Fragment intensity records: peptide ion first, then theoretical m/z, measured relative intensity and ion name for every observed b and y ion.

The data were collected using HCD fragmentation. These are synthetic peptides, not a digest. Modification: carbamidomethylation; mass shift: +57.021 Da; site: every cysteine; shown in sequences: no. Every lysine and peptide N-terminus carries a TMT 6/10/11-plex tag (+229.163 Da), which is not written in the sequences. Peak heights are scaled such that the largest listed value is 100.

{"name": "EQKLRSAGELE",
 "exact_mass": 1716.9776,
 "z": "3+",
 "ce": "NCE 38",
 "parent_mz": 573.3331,
 "ms2": [[729.43, 100, "b9 2+"], [148.06, 44, "y1"], [261.14, 20, "y2"], [680.39, 19, "y10 2+"], [785.97, 15, "b10 2+"], [359.21, 11, "b1"], [422.77, 9, "b3 2+"], [479.31, 9, "b4 2+"], [664.91, 9, "b8 2+"], [557.36, 6, "b5 2+"], [616.36, 6, "y9 2+"], [600.88, 4, "b6 2+"], [636.40, 4, "b7 2+"], [874.46, 4, "y8"]]}

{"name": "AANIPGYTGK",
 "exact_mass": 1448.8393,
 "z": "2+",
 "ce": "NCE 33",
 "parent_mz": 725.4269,
 "ms2": [[851.48, 100, "y6"], [486.29, 73, "b3"], [599.37, 67, "b4"], [301.21, 19, "b1"], [372.24, 17, "b2"], [433.30, 13, "y2"], [534.34, 11, "y3"], [376.28, 7, "y1"], [754.43, 7, "y5"], [697.41, 6, "y4"], [964.57, 6, "y7"], [1149.65, 5, "y9"], [426.24, 4, "y6 2+"], [1078.61, 4, "y8"], [753.45, 3, "b6"], [916.51, 3, "b7"], [1017.56, 2, "b8"]]}

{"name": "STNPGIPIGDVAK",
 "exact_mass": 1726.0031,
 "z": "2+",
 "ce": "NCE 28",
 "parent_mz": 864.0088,
 "ms2": [[928.57, 100, "y7"], [799.45, 87, "b6"], [532.29, 38, "b3"], [546.38, 31, "y3"], [1195.72, 24, "y10"], [686.37, 15, "b5"], [376.28, 14, "y1"], [718.43, 13, "y5"], [1181.64, 13, "b10"], [447.31, 10, "y2"], [418.25, 8, "b2"], [1009.59, 7, "b8"], [317.20, 5, "b1"], [598.37, 4, "y10 2+"], [1351.74, 4, "b12"], [661.41, 3, "y4"], [1041.65, 3, "y8"], [1098.67, 3, "y9"], [1309.77, 3, "y11"], [1410.82, 3, "y12"], [464.79, 2, "y7 2+"], [629.35, 2, "b4"], [831.51, 2, "y6"], [1280.70, 2, "b11"], [896.50, 1, "b7"]]}

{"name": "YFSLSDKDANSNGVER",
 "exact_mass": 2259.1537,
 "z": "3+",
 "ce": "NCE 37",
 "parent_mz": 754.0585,
 "ms2": [[175.12, 100, "y1"], [659.85, 96, "y10 2+"], [846.41, 89, "y8"], [393.23, 67, "b1"], [707.88, 67, "b8 2+"], [942.48, 41, "b6"], [627.33, 33, "b3"], [1043.53, 33, "b15 2+"], [540.30, 30, "b2"], [929.47, 30, "b13 2+"], [934.47, 30, "y15 2+"], [800.42, 22, "b10 2+"], [740.42, 19, "b4"], [860.94, 19, "y14 2+"], [460.25, 15, "y4"], [661.33, 15, "y6"], [743.40, 15, "b9 2+"], [900.96, 15, "b12 2+"], [650.37, 11, "b7 2+"], [760.88, 11, "y12 2+"], [775.37, 11, "y7"], [843.94, 11, "b11 2+"], [961.43, 11, "y9"], [304.16, 7, "y2"], [574.29, 7, "y5"], [717.36, 7, "y11 2+"], [817.42, 7, "y13 2+"], [827.45, 7, "b5"], [979.01, 7, "b14 2+"], [1318.69, 4, "y10"]]}

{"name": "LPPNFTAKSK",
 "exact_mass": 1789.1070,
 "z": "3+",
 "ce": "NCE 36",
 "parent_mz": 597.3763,
 "ms2": [[724.44, 100, "y9 2+"], [343.25, 46, "b1"], [675.91, 28, "y8 2+"], [627.38, 7, "y7 2+"], [463.31, 6, "y2"], [496.83, 5, "y5 2+"], [570.36, 5, "y6 2+"], [376.28, 4, "y1"], [446.31, 4, "y4 2+"], [651.40, 3, "b4"], [891.60, 3, "y4"], [992.65, 3, "y5"], [410.79, 2, "y3 2+"], [440.31, 2, "b2"], [820.57, 2, "y3"], [1253.76, 2, "y7"], [1350.81, 2, "y8"], [664.41, 1, "b8 2+"], [1139.72, 1, "y6"]]}